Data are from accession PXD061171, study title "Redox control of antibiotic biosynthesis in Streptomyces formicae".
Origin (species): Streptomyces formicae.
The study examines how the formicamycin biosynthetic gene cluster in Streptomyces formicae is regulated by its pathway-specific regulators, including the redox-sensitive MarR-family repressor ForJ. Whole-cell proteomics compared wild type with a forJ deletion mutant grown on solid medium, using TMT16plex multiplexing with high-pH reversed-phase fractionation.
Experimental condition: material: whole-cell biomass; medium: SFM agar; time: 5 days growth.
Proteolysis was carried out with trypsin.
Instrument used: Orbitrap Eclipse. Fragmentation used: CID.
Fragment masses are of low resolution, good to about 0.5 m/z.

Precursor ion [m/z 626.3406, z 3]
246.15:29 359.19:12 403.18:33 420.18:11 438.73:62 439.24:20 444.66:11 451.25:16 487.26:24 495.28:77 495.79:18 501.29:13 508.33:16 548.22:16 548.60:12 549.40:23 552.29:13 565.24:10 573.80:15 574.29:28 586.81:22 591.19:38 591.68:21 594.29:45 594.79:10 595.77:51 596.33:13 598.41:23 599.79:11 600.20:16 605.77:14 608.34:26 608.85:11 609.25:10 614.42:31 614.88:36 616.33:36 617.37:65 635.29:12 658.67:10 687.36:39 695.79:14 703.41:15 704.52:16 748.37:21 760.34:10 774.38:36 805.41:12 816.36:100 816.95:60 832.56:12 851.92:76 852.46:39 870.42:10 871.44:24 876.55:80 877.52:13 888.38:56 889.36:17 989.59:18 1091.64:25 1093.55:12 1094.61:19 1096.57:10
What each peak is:
  246.15 y(2)
  359.19 y(3)
  444.66 y(8)^2
  487.26 y(4)
  495.28 b(7)^2
  501.29 y(9)^2
  552.29 b(8)^2
  565.24 y(11)^2
  586.81 b(9)-H2O^2
  595.77 b(9)^2
  616.33 y(5)
  635.29 b(3)
  687.36 y(6)
  695.79 b(11)^2
  748.37 b(4)
  760.34 b(12)^2
  774.38 y(7)
  805.41 b(5)
  816.36 b(13)^2
  851.92 b(14)^2
  871.44 y(8)-NH3
  876.55 b(6)
  877.52 b(6) isotope
  888.38 y(8)
  889.36 y(8) isotope
  989.59 b(7)
Hits:
1. [+304.2071]-NTDIGAINSAEQLAR, 0.99
Share of listed intensity explained: 49% | Backbone bonds with an ion: 12 of 14 | From protein: Aldehyde dehydrogenase (KY5_5045c, A0A291QF28) | Protein positions: 329-343 | Protein's organism: Streptomyces formicae | Residues the ladder does not order: N1-D3